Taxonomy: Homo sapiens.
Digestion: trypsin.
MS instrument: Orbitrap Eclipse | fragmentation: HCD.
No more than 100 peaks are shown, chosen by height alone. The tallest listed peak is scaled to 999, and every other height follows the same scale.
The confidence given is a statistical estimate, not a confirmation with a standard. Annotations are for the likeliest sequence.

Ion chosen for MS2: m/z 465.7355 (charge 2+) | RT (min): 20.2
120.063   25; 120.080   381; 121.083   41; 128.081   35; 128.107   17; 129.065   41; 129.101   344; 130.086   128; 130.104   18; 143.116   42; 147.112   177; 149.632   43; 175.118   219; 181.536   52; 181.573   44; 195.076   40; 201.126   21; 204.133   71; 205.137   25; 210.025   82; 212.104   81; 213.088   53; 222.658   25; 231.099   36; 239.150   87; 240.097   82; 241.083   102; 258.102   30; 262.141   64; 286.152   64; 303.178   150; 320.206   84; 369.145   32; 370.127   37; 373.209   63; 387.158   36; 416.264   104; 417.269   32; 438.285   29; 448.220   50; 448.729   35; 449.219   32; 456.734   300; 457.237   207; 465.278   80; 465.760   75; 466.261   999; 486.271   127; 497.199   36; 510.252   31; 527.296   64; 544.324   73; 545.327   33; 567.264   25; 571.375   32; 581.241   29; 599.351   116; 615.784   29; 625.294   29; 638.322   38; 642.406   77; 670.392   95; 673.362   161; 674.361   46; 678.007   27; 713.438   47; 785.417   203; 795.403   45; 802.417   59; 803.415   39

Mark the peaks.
[(175.12, "y1"), (303.18, "y2"), (416.26, "y3"), (544.32, "y4"), (673.36, "y5"), (802.42, "y6"), (387.16, "b3"), (286.15, "y2-17"), (527.30, "y4-17"), (240.10, "b2-18"), (241.08, "b2-17"), (369.15, "b3-18"), (370.13, "b3-17"), (497.20, "b4-18"), (456.73, "precursor-18^2"), (417.27, "y3 isotope"), (457.24, "precursor-18^2 isotope"), (545.33, "y4 isotope"), (674.36, "y5 isotope"), (803.42, "y6 isotope")]

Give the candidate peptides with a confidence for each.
{"QEEQLQR": 0.99}

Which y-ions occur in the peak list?
y1, y2, y3, y4, y5 and y6.

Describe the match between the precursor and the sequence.
Theoretical m/z = 465.7356, thus error = -0.2 ppm.

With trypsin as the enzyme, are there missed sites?
No missed sites.

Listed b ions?
b3.